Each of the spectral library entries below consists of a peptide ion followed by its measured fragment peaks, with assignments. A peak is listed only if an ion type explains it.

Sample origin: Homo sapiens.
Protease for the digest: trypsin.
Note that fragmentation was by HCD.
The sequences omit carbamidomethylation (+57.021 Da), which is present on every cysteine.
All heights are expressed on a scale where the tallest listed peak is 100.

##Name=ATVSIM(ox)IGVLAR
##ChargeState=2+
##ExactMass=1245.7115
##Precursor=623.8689
| No. | ProductMz | Rel. Int. (%) | label |
| --- | --- | --- | --- |
| 1 | 145.099 | 7 | a2 |
| 2 | 158.093 | 5 | y1-NH3 |
| 3 | 171.115 | 8 | int. IG |
| 4 | 173.094 | 28 | b2 |
| 5 | 175.121 | 16 | y1 |
| 6 | 254.151 | 37 | b3-H2O |
| 7 | 341.182 | 10 | b4-H2O |
| 8 | 359.196 | 11 | b4 |
| 9 | 359.242 | 14 | y3 |
| 10 | 515.332 | 77 | y5 |
| 11 | 628.419 | 72 | y6 |
| 12 | 711.457 | 43 | y7-CH4SO |
| 13 | 775.459 | 75 | y7 |
| 14 | 824.539 | 42 | y8-CH4SO |
| 15 | 888.538 | 14 | y8 |
| 16 | 911.575 | 36 | y9-CH4SO |
| 17 | 975.571 | 100 | y9 |
| 18 | 1010.645 | 14 | y10-CH4SO |
Conf.: 99%